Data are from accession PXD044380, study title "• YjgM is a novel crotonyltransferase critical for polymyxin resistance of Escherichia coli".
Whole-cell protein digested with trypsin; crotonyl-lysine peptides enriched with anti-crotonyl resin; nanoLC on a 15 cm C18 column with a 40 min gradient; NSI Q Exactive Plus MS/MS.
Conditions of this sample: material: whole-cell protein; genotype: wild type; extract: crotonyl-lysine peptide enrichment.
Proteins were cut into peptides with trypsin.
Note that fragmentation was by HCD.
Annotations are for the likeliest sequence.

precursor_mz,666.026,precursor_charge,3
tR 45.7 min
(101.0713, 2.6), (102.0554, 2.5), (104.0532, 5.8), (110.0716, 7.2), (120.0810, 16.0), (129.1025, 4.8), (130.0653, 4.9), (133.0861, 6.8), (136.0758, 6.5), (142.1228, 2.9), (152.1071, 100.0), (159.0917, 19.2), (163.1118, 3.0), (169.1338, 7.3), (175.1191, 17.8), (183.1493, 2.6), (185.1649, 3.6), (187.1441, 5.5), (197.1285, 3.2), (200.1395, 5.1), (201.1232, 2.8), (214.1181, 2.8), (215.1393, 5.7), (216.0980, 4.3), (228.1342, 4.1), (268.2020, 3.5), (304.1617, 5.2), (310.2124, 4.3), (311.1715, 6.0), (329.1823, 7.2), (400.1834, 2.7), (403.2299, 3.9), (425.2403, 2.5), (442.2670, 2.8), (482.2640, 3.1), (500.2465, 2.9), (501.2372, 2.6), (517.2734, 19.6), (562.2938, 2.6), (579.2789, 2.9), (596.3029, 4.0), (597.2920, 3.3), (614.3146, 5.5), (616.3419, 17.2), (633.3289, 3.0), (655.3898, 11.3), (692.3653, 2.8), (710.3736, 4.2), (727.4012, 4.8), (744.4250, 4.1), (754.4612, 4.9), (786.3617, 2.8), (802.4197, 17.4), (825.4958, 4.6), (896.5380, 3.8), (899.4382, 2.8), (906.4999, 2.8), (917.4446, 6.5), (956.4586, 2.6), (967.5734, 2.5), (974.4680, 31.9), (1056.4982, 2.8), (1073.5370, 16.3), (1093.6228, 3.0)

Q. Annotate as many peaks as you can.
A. y8 974.4680, y4 517.2734, immonium W 159.0917, y1 175.1191, y6 802.4197, y5 616.3419, y9 1073.5370, b3 329.1823, y7 917.4446, b3-H2O 311.1715, b2 215.1393, a2 187.1441, b6 614.3146, y2 304.1617, internal NL-CO 200.1395, b7 727.4012, internal LK[+68.0262] 310.2124, internal TN 216.0980, b7-NH3 710.3736, internal NL 228.1342, b6-H2O 596.3029, y3 403.2299, b6-NH3 597.2920, b2-H2O 197.1285, b5-NH3 482.2640, y4-NH3 500.2465, y7-H2O 899.4382, internal VN 214.1181, b8-NH3 906.4999, b4 442.2670, internal NLGD 400.1834, y8-H2O 956.4586, immonium E 102.0554, b4-NH3 425.2403

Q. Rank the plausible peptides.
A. ITNLGDLK[+68.0262]VGDWVNVER [90%]